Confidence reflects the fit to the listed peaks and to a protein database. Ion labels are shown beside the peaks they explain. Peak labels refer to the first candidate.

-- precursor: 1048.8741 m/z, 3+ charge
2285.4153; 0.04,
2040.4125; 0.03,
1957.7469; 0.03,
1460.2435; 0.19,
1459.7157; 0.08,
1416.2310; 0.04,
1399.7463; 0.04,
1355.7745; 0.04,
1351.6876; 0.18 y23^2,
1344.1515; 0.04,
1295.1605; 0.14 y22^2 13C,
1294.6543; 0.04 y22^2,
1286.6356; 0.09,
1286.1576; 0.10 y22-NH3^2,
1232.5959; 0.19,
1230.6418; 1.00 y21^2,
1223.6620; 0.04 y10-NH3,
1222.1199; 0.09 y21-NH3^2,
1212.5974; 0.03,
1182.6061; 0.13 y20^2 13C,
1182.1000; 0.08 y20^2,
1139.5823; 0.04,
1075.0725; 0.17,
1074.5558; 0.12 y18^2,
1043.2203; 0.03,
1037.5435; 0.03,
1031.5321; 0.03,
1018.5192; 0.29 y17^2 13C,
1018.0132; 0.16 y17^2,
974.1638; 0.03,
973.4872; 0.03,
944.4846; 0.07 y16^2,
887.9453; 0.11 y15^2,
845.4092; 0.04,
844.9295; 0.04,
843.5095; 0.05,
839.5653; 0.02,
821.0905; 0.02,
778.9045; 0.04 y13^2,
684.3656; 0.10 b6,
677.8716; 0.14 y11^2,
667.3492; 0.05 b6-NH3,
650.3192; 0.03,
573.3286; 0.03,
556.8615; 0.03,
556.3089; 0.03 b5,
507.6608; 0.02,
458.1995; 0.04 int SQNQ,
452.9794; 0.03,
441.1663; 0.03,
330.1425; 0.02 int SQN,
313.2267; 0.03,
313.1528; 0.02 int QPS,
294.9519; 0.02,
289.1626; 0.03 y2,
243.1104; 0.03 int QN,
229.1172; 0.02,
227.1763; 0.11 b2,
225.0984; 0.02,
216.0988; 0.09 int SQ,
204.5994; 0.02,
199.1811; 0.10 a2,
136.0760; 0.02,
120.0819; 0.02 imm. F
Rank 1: LLSQNQPSQIFLSMSDNFRPVQPLNNR picked at isotope +1
Assignment confidence: 90%
Protein match: Carbonic anhydrase-related protein 10 (CA10, Q9NS85); Position in protein: 269-295; Order taken from the database: S3-Q4, S8-Q9, S13-M14, S15-D16, N17-N25, N26-R27

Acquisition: Sample: Homo sapiens. Peptides were produced with trypsin as the protease. Acquired with HCD fragmentation.